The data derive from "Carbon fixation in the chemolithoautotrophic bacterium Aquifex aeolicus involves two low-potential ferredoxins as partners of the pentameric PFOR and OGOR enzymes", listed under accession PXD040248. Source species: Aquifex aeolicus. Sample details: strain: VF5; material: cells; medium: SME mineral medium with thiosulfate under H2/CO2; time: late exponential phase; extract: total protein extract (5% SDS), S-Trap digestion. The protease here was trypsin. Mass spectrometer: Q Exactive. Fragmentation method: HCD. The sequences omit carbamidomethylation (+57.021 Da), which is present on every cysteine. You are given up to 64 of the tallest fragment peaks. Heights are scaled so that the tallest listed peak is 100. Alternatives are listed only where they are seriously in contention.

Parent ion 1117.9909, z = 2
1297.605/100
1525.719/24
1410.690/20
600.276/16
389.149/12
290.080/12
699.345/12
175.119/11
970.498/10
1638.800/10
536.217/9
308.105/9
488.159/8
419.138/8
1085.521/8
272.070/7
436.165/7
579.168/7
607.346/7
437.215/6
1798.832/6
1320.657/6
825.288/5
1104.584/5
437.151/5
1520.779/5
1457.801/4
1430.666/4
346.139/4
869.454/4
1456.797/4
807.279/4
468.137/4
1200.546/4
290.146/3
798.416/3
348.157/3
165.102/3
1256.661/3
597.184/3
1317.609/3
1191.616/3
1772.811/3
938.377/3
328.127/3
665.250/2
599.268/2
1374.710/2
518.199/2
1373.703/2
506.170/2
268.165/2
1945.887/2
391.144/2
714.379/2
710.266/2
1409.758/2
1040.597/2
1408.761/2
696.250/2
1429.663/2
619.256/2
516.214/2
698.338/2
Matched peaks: {"175.119": "y1", "290.146": "y2", "437.215": "y3", "600.276": "y4", "699.345": "y5", "798.416": "y6", "869.454": "y7", "970.498": "y8", "1085.521": "y9", "1200.546": "y10", "1297.605": "y11", "1410.690": "y12", "1525.719": "y13", "1638.800": "y14", "1798.832": "y15", "1945.887": "y16", "290.080": "b2", "437.151": "b3", "597.184": "b4", "710.266": "b5", "825.288": "b6", "938.377": "b7", "272.070": "b2-H2O", "419.138": "b3-H2O", "579.168": "b4-H2O", "807.279": "b6-H2O", "308.105": "int CF", "389.149": "int CLD", "468.137": "int CFC", "536.217": "int FCLD", "599.268": "int PDDTAV"}
Sequence: ECFCLDLPDDTAVVYFDR 99%
Modified residues: only the fixed ones
Chemical formula: C98H143N23O33S2
Monoisotopic mass: 2233.9660 Da
Matched intensity: 75%
Backbone bonds with an ion: 16 of 17
From protein: CRISPR type III-associated protein domain-containing protein (aq_385, O66706)
Residues: 152-169
Residues the ladder does not order: E1-C2